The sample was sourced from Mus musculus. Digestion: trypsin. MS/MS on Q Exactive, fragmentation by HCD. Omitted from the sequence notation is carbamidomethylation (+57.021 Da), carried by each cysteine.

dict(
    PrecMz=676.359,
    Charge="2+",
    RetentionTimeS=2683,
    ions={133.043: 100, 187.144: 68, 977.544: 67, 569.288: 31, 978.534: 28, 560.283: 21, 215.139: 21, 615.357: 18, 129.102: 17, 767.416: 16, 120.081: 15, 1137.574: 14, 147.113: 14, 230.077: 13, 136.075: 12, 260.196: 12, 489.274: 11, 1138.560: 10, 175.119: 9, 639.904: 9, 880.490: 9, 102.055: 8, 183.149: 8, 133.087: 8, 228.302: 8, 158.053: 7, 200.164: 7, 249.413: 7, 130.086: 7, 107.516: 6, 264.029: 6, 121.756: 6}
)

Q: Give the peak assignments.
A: 120.081 (imm F); 129.102 (y1-H2O); 130.086 (y1-NH3); 133.043 (imm C(cam)); 147.113 (y1); 187.144 (a2); 215.139 (b2); 260.196 (y2); 489.274 (y8²⁺); 560.283 (y9-H2O²⁺); 569.288 (y9²⁺); 767.416 (y6); 880.490 (y7); 977.544 (y8); 1137.574 (y9)

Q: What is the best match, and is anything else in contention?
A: TLCPLCFSILK (0.99)

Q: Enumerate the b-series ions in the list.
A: b2.

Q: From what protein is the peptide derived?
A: Activity-dependent neuroprotector homeobox protein (Adnp, Q9Z103), residues 621 to 631.